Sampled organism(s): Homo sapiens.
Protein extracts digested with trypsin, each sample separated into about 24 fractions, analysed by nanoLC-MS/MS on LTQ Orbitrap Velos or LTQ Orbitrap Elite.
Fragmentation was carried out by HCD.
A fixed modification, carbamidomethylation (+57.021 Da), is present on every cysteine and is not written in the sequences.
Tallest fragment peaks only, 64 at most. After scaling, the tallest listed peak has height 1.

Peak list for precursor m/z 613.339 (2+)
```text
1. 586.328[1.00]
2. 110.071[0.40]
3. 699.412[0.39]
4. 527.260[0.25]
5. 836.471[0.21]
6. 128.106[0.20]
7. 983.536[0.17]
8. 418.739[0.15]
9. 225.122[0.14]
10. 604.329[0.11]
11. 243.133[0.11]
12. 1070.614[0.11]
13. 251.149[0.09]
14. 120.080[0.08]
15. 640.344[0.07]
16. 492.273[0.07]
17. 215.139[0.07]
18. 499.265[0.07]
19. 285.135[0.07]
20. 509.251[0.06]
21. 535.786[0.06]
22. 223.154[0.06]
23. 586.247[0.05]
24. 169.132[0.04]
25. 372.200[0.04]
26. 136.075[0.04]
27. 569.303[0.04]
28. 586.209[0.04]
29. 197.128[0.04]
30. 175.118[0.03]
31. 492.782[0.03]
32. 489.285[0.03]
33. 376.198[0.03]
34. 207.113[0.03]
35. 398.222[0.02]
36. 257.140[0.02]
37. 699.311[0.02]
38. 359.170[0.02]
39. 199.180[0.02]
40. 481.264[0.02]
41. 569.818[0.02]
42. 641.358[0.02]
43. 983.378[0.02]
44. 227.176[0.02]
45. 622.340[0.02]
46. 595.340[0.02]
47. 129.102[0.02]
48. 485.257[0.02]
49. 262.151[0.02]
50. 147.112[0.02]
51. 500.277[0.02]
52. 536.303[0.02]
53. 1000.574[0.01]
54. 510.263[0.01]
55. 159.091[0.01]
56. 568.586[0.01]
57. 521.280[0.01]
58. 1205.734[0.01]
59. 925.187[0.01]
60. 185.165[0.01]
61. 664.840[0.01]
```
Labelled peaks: [(110.07, "immonium H"), (120.08, "immonium F"), (128.11, "a1"), (175.12, "y1"), (215.14, "a2"), (223.15, "HL-CO internal"), (225.12, "b2-H2O"), (243.13, "b2"), (251.15, "HL internal"), (257.14, "FH-CO internal"), (262.15, "y2"), (285.14, "FH internal"), (359.17, "y3-NH3"), (418.74, "y7++"), (492.27, "y8++"), (499.27, "a4"), (509.25, "b4-H2O"), (527.26, "b4"), (535.79, "y9++"), (569.30, "y5-NH3"), (586.33, "y5"), (604.33, "p-H2O++"), (640.34, "b5"), (699.41, "y6"), (836.47, "y7"), (983.54, "y8")]
Best hit: [+42.0106]-ISFHLPINSR - confident, 99%
Mods: acetylation on the N-terminus; Matched intensity: 82%; Protein: Transmembrane emp24 domain-containing protein 10 (TMED10, P49755); Organism: Homo sapiens; Order not fixed by the main ion series: P6-N8